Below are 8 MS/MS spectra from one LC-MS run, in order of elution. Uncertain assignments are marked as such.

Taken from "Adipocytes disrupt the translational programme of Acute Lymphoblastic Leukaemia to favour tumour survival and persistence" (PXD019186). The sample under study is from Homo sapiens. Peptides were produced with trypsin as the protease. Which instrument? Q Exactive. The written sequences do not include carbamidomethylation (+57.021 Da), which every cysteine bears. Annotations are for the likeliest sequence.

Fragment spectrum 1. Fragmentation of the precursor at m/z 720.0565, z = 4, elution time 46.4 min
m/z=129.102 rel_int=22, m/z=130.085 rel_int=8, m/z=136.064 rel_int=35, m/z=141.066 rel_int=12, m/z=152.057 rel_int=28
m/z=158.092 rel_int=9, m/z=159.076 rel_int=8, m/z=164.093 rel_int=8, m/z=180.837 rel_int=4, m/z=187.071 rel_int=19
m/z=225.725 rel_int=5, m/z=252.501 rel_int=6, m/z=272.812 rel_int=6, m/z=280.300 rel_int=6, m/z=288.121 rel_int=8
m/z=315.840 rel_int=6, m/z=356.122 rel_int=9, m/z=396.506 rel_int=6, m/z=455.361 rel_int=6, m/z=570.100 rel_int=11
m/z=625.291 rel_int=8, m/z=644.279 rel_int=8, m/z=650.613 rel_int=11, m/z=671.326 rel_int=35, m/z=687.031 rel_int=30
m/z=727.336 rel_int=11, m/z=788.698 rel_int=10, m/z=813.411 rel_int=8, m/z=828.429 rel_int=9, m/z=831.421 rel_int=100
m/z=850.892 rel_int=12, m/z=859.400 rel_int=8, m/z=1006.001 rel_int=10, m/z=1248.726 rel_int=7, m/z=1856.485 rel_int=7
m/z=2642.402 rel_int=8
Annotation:
129.102 → y1-H2O+
130.085 → y1-NH3+
159.076 → a2+
187.071 → b2+
288.121 → b3+
813.411 → y9-H2O+
831.421 → y9+
850.892 → y16++
1006.001 → y20-H3PO4++
Interpretation: ADTEGKS[Phospho]PSHSSSNRPFT[Phospho]PPTSTGGSK - very low; alternatively ADTEGKS[Phospho]PSHSSS[Phospho]NRPFTPPTSTGGSK - very low; alternatively ADTEGKS[Phospho]PSHSS[Phospho]SNRPFTPPTSTGGSK - very low

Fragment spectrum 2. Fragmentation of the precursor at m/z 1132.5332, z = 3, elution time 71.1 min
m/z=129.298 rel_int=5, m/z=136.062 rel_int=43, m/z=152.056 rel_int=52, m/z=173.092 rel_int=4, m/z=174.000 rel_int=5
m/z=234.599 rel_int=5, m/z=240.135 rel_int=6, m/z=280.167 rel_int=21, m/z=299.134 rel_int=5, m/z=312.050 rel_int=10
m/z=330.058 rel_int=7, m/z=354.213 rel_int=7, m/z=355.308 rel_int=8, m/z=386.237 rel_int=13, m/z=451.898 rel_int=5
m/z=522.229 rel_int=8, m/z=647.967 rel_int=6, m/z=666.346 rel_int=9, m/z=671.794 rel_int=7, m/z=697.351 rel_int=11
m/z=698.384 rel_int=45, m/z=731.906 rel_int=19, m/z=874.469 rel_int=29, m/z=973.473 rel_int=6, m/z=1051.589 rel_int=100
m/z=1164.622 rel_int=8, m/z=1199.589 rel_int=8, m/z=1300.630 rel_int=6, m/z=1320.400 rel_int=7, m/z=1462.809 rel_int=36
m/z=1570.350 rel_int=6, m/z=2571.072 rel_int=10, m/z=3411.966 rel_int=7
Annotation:
173.092 → b2+
240.135 → PAA internal
299.134 → PSN internal
354.213 → PQK internal
386.237 → y4+
698.384 → y7+
731.906 → y14++
874.469 → y17++
1051.589 → y10+
1300.630 → b26-H3PO4++
1462.809 → y14+
Interpretation: ATSPLCTSTASMVSSS[Phospho]PSTPSNIPQKPSQPAAK - very low; alternatively ATS[Phospho]PLCTSTASMVSSSPSTPSNIPQKPSQPAAK - very low; alternatively ATSPLCTSTASMVSS[Phospho]SPSTPSNIPQKPSQPAAK - very low; alternatively ATSPLCTSTASMVS[Phospho]SSPSTPSNIPQKPSQPAAK - very low

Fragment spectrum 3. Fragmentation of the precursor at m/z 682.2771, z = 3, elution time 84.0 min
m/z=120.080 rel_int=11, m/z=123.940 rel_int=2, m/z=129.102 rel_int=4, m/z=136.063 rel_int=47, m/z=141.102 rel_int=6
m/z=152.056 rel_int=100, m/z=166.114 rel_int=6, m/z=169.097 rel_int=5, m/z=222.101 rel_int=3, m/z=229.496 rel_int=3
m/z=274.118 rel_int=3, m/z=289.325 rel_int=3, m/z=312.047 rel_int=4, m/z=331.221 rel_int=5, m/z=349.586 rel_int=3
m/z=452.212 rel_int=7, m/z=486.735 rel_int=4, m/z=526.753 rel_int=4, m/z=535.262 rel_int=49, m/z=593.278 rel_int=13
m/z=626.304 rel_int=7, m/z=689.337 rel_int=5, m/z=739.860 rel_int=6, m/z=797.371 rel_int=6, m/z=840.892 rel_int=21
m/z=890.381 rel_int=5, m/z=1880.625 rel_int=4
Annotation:
141.102 → a2+
166.114 → y2++
169.097 → b2+
331.221 → y2+
486.735 → y7++
526.753 → y8-NH3++
535.262 → y8++
689.337 → y5+
Interpretation: APS[Phospho]DTGSLS[Phospho]PPWDQDRR - low; alternatively APSDTGS[Phospho]LS[Phospho]PPWDQDRR - very low; alternatively APSDT[Phospho]GSLS[Phospho]PPWDQDRR - very low

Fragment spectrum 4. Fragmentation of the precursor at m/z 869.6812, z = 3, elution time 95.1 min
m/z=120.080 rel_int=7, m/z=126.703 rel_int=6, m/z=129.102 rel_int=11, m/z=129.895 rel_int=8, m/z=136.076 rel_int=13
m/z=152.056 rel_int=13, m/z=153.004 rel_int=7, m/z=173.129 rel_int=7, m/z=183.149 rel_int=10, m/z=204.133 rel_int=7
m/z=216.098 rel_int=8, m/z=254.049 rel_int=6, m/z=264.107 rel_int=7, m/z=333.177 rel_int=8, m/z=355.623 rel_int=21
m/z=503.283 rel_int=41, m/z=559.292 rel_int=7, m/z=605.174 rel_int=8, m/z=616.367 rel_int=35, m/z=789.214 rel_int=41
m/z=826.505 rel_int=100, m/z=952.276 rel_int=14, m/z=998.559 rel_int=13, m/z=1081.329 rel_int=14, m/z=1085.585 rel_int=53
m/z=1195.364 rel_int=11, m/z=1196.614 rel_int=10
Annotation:
129.102 → y1-H2O+
136.076 → immonium Y
204.133 → y2+
216.098 → NT internal
264.107 → b3-H3PO4+
333.177 → y3+
503.283 → y5+
605.174 → b6+
616.367 → y6+
789.214 → b8-H3PO4+
826.505 → y8+
952.276 → b9-H3PO4+
998.559 → y10+
1081.329 → b10-H3PO4+
1085.585 → y11+
1195.364 → b11-H3PO4+
1196.614 → y12-NH3+
Interpretation: HGS[Phospho]GADS[Phospho]DYENTQSGDPLLGLEGK - high
Monoisotopic mass: 2606.0211 Da
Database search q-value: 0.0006
Source protein: ARF GTPase-activating protein GIT1 (GIT1, Q9Y2X7)
Location: 590-613
Organism: Homo sapiens

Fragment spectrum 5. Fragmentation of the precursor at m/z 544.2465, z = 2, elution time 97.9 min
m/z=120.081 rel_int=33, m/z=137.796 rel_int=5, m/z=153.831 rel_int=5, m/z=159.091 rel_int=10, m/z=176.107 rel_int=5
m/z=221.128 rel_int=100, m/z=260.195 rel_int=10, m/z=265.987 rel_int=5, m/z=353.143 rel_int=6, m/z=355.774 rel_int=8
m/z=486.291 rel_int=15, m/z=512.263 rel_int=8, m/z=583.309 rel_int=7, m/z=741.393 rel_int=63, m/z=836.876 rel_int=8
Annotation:
120.081 → immonium F
159.091 → immonium W
221.128 → a2+
260.195 → y2+
486.291 → y4+
741.393 → y6-H3PO4+
Interpretation: TFWS[Phospho]PELK - high
Monoisotopic mass: 1086.4787 Da

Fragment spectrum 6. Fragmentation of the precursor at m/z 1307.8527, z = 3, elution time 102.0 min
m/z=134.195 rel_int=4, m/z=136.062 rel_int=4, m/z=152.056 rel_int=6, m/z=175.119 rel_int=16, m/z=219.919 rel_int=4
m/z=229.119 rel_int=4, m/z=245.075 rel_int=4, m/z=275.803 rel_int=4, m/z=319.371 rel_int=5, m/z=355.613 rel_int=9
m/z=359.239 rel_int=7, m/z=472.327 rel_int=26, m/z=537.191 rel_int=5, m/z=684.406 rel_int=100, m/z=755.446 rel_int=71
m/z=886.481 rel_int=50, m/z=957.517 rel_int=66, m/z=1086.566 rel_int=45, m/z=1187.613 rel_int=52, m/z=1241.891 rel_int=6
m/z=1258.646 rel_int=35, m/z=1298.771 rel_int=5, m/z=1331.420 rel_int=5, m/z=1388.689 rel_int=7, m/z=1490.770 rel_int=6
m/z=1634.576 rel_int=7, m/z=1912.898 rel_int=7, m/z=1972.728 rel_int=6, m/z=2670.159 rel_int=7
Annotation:
175.119 → y1+
229.119 → b2+
245.075 → DE internal
359.239 → y3+
472.327 → y4+
684.406 → y6+
755.446 → y7+
886.481 → y8+
957.517 → y9+
1086.566 → y10+
1187.613 → y11+
1258.646 → y12+
Interpretation: IDEPST[Phospho]PYHSMMGDDEDACSDTEATEAMAPDILAR - very low; alternatively IDEPS[Phospho]TPYHSMMGDDEDACSDTEATEAMAPDILAR - very low; alternatively IDEPSTPYHS[Phospho]MMGDDEDACSDTEATEAMAPDILAR - very low; alternatively IDEPSTPYHSMMGDDEDACS[Phospho]DTEATEAMAPDILAR - very low
Source protein: Protein phosphatase inhibitor 2 (PPP1R2, P41236)
Location: 68-102
Organism: Homo sapiens

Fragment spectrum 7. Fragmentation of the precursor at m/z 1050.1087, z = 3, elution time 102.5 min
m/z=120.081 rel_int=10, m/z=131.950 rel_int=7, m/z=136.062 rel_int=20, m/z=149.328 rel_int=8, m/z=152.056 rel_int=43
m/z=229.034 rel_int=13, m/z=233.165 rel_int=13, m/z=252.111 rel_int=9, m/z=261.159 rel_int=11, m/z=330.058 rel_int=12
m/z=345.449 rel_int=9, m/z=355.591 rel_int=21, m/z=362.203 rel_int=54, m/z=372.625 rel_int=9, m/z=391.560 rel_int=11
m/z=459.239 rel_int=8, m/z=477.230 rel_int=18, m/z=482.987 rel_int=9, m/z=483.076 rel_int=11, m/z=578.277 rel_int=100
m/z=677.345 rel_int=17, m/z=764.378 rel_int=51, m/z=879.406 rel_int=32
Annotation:
120.081 → immonium F
233.165 → a2+
261.159 → b2+
362.203 → y3+
477.230 → y4+
578.277 → y5+
677.345 → y6+
764.378 → y7+
879.406 → y8+
Interpretation: LFS[Phospho]GTQISTIAESEDSQES[Phospho]VDSVTDSQK - very low; alternatively LFSGTQIS[Phospho]TIAESEDSQES[Phospho]VDSVTDSQK - very low; alternatively LFSGTQISTIAESEDS[Phospho]QES[Phospho]VDSVTDSQK - very low; alternatively LFSGTQISTIAES[Phospho]EDSQES[Phospho]VDSVTDSQK - very low

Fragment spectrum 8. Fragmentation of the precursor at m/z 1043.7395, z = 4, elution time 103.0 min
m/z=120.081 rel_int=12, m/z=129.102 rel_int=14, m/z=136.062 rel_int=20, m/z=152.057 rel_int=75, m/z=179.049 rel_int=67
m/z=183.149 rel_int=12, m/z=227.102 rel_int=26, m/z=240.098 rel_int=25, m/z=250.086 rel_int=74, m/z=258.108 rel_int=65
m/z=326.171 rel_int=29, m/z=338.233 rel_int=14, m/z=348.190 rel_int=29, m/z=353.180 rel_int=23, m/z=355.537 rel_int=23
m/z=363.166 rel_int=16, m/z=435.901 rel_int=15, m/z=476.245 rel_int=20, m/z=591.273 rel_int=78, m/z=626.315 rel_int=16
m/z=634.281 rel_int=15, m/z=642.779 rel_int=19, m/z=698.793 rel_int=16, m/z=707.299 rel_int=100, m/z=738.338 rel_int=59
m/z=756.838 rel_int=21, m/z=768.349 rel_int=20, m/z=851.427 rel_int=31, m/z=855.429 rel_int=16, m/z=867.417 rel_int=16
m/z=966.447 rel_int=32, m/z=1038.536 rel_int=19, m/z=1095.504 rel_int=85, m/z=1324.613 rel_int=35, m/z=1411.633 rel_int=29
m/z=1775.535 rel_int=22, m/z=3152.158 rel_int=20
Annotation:
120.081 → immonium F
129.102 → y1-H2O+
227.102 → PE internal
240.098 → b2-H2O+
258.108 → b2+
326.171 → PEV internal
348.190 → y3+
353.180 → b3-H2O+
476.245 → y4+
591.273 → y5+
738.338 → y6+
768.349 → b7-H2O+
851.427 → y7+
966.447 → y8+
1095.504 → y9+
1324.613 → y11+
1411.633 → y12+
Interpretation: EQLSAQELM[Oxidation]ESGLQIQKS[Phospho]PEPEVLSTQEDLFDQSNK - low; alternatively EQLS[Phospho]AQELM[Oxidation]ESGLQIQKSPEPEVLSTQEDLFDQSNK - very low; alternatively EQLSAQELM[Oxidation]ES[Phospho]GLQIQKSPEPEVLSTQEDLFDQSNK - very low
Source protein: TP53-binding protein 1 (TP53BP1, Q12888)
Location: 277-312
Organism: Homo sapiens